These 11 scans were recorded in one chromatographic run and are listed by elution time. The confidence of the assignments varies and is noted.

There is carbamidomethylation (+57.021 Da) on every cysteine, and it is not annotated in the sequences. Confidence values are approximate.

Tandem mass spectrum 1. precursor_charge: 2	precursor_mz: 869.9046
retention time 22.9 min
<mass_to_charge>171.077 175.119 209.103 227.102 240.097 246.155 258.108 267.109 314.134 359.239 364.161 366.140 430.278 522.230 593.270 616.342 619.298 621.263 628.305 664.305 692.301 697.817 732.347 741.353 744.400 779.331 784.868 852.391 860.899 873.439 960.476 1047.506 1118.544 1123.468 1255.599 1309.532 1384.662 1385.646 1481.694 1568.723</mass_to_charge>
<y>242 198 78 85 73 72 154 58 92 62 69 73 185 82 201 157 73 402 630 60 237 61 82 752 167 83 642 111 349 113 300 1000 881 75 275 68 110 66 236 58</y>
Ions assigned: no assignments
Plausible peptides: unassigned

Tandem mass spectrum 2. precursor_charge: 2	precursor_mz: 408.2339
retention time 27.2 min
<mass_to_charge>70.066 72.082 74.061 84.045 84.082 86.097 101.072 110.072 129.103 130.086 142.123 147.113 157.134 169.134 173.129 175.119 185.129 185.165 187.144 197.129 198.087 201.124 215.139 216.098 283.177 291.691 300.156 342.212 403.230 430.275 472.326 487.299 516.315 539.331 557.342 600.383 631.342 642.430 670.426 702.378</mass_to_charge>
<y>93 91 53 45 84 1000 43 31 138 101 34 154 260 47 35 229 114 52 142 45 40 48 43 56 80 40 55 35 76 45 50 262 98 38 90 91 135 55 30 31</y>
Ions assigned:
175.119 y1+
403.230 y3+
516.315 y4+
631.342 y5+
702.378 y6+
185.129 b2+
300.156 b3+
157.134 a2+
72.082 immonium V
84.045 immonium E-H2O
86.097 immonium L/I
Plausible peptides:
1) LADIVER 0.85
Formula: C35H62N10O12

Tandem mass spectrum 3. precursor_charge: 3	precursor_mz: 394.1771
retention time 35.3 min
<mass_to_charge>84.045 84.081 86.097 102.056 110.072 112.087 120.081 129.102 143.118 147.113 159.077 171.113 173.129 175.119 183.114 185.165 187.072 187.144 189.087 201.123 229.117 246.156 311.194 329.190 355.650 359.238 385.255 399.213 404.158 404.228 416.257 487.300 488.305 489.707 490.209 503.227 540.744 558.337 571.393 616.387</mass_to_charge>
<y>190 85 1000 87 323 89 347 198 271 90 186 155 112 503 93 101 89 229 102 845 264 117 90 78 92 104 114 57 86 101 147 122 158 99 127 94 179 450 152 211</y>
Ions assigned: no assignments
Plausible peptides: no confident match

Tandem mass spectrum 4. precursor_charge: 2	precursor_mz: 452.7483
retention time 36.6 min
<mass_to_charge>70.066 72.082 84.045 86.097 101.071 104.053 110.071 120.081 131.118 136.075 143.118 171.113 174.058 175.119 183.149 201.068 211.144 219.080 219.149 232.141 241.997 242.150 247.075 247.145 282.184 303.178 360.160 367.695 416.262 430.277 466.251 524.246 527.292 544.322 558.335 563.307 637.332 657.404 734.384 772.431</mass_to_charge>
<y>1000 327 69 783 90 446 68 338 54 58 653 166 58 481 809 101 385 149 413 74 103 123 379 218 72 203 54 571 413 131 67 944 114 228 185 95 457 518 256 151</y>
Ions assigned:
175.119 y1+
524.246 y4+
637.332 y5+
734.384 y6+
367.695 y6++
171.113 b2+
143.118 a2+
183.149 internal-LP-CO
211.144 internal-LP
282.184 internal-PLA
70.066 immonium P
86.097 immonium L/I
136.075 immonium Y
Plausible peptides:
1) GLPLAYDR 0.75

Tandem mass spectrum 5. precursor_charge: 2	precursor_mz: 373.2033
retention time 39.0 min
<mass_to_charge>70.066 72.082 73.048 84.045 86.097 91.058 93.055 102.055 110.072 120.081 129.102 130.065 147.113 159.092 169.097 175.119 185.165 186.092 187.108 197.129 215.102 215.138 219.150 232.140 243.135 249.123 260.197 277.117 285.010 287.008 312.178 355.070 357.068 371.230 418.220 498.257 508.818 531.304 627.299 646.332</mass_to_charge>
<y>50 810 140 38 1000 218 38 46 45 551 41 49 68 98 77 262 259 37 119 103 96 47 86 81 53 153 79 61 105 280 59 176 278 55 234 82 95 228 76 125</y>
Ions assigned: no assignments
Plausible peptides: no confident match

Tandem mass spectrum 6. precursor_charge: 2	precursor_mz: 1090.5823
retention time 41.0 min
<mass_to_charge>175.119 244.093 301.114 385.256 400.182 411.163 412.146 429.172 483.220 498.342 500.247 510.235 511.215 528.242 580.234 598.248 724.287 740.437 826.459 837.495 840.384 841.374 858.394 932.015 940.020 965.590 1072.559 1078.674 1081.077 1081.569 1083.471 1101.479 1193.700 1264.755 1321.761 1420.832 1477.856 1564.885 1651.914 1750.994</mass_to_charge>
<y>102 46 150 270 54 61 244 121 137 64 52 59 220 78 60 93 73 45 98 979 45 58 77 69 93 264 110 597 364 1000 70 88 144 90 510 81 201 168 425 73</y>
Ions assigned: no assignments
Plausible peptides: not identified

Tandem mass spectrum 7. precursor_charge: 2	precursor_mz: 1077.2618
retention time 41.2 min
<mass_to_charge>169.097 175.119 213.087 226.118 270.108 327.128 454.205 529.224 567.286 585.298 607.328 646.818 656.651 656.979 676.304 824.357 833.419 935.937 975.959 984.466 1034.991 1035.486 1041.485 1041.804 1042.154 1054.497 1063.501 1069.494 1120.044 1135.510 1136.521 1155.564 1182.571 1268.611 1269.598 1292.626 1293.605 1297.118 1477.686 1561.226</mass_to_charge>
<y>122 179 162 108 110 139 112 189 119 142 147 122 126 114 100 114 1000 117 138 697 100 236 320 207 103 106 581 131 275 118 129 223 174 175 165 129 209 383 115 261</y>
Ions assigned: no assignments
Plausible peptides: no confident match

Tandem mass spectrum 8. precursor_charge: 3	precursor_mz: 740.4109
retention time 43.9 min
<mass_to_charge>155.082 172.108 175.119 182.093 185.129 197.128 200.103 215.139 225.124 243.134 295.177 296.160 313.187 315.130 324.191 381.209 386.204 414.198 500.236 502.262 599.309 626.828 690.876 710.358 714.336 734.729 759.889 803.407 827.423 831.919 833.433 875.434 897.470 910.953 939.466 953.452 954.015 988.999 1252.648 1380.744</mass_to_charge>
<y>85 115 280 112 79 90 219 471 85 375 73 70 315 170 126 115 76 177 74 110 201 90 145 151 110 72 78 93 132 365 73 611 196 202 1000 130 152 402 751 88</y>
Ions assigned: no assignments
Plausible peptides: unknown
Seems to contain ions of: QAIIGADAVKPGATVIDVGMHR, 3+, precursor 740.41. Ions: y1+ 175.119, b2+ 200.103, b3+ 313.187, y4+ 500.236, y5+ 599.309, y6+ 714.336, y7+ 827.423, y12+ 1252.648, y13+ 1380.744

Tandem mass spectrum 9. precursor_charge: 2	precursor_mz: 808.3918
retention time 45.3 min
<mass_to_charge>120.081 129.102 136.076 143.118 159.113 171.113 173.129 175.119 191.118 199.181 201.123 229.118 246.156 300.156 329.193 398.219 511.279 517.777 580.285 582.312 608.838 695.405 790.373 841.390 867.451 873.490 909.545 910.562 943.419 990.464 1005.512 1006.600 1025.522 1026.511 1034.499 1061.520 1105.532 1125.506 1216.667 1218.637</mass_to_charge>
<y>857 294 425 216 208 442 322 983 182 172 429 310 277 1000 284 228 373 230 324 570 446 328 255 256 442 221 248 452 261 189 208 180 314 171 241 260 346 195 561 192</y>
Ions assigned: no assignments
Plausible peptides: no confident match

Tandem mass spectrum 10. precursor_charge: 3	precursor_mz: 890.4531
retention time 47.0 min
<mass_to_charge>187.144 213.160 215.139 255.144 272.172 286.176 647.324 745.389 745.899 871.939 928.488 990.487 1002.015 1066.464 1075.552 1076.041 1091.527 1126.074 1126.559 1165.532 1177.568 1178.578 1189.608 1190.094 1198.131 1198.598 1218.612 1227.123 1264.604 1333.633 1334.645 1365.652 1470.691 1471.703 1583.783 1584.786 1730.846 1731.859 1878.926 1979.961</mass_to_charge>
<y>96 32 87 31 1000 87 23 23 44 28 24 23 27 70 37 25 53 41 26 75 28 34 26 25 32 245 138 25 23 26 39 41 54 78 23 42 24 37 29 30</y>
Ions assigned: no assignments
Plausible peptides: no confident match

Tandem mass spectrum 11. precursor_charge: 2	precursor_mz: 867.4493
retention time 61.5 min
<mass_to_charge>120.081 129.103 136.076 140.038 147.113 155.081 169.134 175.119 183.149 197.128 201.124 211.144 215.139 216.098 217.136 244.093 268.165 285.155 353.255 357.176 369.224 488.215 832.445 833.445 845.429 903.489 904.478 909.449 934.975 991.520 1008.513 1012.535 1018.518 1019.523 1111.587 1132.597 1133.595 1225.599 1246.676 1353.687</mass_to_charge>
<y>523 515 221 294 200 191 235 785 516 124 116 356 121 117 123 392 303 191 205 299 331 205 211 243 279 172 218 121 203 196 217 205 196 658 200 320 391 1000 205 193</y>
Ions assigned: no assignments
Plausible peptides: none found

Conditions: The analysed material came from Frankia alni ACN14a. Sample details: strain: ACN14a. Cleavage enzyme: trypsin. Instrument | Q Exactive.